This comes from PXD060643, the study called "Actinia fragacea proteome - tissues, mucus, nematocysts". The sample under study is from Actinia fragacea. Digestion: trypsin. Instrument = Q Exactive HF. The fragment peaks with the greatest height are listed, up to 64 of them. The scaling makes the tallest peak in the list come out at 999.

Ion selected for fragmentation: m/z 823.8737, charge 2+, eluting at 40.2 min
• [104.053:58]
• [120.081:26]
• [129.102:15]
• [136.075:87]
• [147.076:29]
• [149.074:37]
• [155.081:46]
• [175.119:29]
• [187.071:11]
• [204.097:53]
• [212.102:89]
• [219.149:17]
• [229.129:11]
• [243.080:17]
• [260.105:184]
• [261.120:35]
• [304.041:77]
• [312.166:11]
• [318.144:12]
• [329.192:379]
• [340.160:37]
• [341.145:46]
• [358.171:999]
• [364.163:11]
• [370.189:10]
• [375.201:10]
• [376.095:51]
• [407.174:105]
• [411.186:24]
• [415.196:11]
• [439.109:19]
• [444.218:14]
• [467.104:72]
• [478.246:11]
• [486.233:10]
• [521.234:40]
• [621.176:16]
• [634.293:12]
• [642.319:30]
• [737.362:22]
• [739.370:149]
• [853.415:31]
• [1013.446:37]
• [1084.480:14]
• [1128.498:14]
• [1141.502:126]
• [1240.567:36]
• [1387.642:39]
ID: MQFVGAC(+57.02)NPPTDPGR (0.99)
Mods: carbamidomethylation on C7
Elemental formula: C69H107N21O22S2
Calculated monoisotopic mass: 1645.7341 Da
Cleavages seen: 11 of 14
Interpreted peaks:
mz,ion
175.119,y1
329.192,y3
444.218,y4
642.319,y6
739.370,y7
370.189,y7++
853.415,y8
1013.446,y9
1084.480,y10
1141.502,y11
1240.567,y12
1387.642,y13
260.105,b2
407.174,b3
312.166,y3-NH3
243.080,b2-NH3
155.081,PG internal
212.102,NP internal
375.201,QFV internal
411.186,PPTD internal
104.053,Imm-M
120.081,Imm-F